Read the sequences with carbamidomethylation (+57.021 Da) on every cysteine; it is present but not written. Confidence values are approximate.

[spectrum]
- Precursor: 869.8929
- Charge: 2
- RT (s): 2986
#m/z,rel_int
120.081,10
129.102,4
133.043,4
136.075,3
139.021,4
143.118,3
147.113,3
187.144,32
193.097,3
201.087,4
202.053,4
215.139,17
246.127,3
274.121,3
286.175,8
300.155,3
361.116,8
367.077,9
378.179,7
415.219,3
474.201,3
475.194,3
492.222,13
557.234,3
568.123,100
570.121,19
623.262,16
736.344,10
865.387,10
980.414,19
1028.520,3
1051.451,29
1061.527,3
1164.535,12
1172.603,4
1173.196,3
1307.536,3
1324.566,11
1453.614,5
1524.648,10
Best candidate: TIAECLADEIMNCAK
Reliability: 0.99
Modifications: only the fixed ones | Molecular formula: C70H119N19O26S3 | Monoisotopic mass: 1737.7736 Da | Precursor error: -1.3 ppm | Share of listed intensity explained: 60% | Bonds covered: 12 of 14 | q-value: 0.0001 | Species: Toxoplasma gondii | Order taken from the database: T1-I2, C13-A14
Explained peaks:
147.113  y1
378.179  y3
492.222  y4
623.262  y5
736.344  y6
865.387  y7
980.414  y8
1051.451  y9
1164.535  y10
1324.566  y11
1453.614  y12
1524.648  y13
215.139  b2
286.175  b3
415.219  b4
129.102  y1-H2O
475.194  y4-NH3
1307.536  y11-NH3
557.234  b5-H2O
187.144  a2
201.087  AE internal
246.127  CL-CO internal
274.121  CL internal
300.155  LAD internal
361.116  AEC internal
474.201  IAEC internal
133.043  imm(C(cam))

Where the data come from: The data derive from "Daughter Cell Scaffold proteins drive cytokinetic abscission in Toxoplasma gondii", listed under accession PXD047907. Origin (species): Toxoplasma gondii GT1. Sample details: material: tachyzoites. Digest: trypsin. Mass spectrometer used: Q Exactive.